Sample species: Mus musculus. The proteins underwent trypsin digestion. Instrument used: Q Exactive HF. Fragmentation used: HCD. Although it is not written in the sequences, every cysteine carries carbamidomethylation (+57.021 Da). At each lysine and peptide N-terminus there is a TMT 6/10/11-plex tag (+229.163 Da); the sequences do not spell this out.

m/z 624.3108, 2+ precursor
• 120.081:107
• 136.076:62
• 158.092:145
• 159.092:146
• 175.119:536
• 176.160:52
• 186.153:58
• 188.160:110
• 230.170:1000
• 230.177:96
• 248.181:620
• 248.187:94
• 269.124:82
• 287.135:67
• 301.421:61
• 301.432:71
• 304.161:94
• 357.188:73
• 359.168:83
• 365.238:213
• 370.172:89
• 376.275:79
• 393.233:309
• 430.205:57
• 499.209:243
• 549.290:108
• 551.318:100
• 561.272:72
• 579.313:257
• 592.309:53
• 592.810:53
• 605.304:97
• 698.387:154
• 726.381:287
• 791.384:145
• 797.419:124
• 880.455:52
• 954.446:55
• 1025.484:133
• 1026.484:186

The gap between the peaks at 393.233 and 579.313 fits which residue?
Observed 186.080, residue mass 186.079, matched to tryptophan (W).

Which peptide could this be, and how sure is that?
YWFAM(+15.99)ER
Estimated confidence: near certain

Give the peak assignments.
{"imm(F)": 120.08, "imm(Y)": 136.08, "y1-NH3": 158.09, "imm(W)": 159.09, "y1": 175.12, "whole tag": 230.17, "y2-NH3": 287.14, "y2": 304.16, "a1": 365.24, "b1": 393.23, "a2": 551.32, "b2": 579.31, "precursor-CH4SO++": 592.31, "precursor-CH4SO++ isotope": 592.81, "y5-CH4SO": 605.30, "a3": 698.39, "b3": 726.38, "y6-CH4SO": 791.38, "b4": 797.42, "b5-CH4SO": 880.46}

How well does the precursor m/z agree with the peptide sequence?
Using the theoretical m/z of 624.3077, one obtains an error of +5.0 ppm.

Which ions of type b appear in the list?
b1, b2, b3 and b4.

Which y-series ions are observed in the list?
y1 and y2.